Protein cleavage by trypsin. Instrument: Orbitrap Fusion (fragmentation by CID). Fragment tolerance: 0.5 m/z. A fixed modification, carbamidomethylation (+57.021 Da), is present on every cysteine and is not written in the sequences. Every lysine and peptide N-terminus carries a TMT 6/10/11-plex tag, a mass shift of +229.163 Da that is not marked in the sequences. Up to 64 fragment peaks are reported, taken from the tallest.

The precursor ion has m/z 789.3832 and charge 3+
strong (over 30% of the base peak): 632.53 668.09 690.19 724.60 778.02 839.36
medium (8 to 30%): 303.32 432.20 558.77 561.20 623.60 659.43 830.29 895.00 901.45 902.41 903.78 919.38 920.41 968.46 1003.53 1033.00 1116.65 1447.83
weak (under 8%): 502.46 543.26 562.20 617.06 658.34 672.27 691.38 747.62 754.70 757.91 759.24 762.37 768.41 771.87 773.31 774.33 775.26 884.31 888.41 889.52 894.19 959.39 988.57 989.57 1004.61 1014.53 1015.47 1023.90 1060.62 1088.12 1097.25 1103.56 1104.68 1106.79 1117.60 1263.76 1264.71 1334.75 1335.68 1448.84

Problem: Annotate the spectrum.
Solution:
m/z 303.32: y2
m/z 432.20: y3
m/z 561.20: y4
m/z 690.19: y5
m/z 919.38: y7
m/z 1103.56: y9
m/z 658.34: b5
m/z 759.24: b6
m/z 888.41: b7
m/z 1003.53: b8
m/z 1116.65: b9
m/z 558.77: b9^2
m/z 1263.76: b10
m/z 632.53: b10^2
m/z 1334.75: b11
m/z 668.09: b11^2
m/z 1447.83: b12
m/z 724.60: b12^2
m/z 839.36: b14^2
m/z 903.78: b15^2
m/z 968.46: b16^2
m/z 672.27: y5-18
m/z 773.31: y6-18
m/z 774.33: y6-17
m/z 901.45: y7-18
m/z 902.41: y7-17
m/z 1014.53: y8-18
m/z 623.60: b10-18^2
m/z 562.20: y4+i
m/z 691.38: y5+i
m/z 920.41: y7+i
m/z 1004.61: b8+i
m/z 1104.68: y9+i
m/z 1117.60: b9+i
m/z 1264.71: b10+i
m/z 1448.84: b12+i

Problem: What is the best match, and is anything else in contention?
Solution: AAQGTTEDLM(+15.99)ALQTEEEQR
Confidence: 0.99